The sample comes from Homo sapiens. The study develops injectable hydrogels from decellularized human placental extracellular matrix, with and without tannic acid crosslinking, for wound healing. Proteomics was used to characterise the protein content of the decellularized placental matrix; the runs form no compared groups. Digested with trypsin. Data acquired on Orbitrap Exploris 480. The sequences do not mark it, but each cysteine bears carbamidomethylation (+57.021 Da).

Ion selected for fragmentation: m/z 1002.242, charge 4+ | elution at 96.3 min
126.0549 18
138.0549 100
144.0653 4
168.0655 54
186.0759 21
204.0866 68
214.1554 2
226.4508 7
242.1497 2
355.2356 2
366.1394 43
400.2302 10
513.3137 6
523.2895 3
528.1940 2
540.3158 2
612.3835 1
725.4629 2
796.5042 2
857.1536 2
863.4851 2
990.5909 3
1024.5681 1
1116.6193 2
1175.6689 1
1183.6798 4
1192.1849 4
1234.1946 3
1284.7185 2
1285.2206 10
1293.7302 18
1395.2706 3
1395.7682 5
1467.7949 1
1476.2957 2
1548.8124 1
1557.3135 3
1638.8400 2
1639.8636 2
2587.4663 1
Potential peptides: {"QLINALQIN(HexNAc4Hex5)NTAVGHALVLPAGR": 0.90}
Mods: an N-glycan of composition HexNAc4Hex5 on N9
Calculated mass: 4004.9312 Da
Protein: Collagen alpha-3(VI) chain (COL6A3, P12111)
Residues: 2550-2572
Fragment assignments: HexNAc fragment oxonium = 138.0549, HexNAc fragment oxonium = 144.0653, HexNAc-2H2O oxonium = 168.0655, HexNAc-H2O oxonium = 186.0759, HexNAc oxonium = 204.0866, a(2) = 214.1554, b(2) = 242.1497, b(3) = 355.2356, HexHexNAc oxonium = 366.1394, y(4) = 400.2302, y(5) = 513.3137, b(5)-NH3 = 523.2895, Hex2HexNAc oxonium = 528.1940, b(5) = 540.3158, y(6) = 612.3835, y(7) = 725.4629, y(8) = 796.5042, y(10) = 990.5909, Y0²⁺ = 1192.1849, Y1²⁺ = 1293.7302, Y2²⁺ = 1395.2706, Y2²⁺ isotope = 1395.7682, Y3²⁺ = 1476.2957, Y4²⁺ = 1557.3135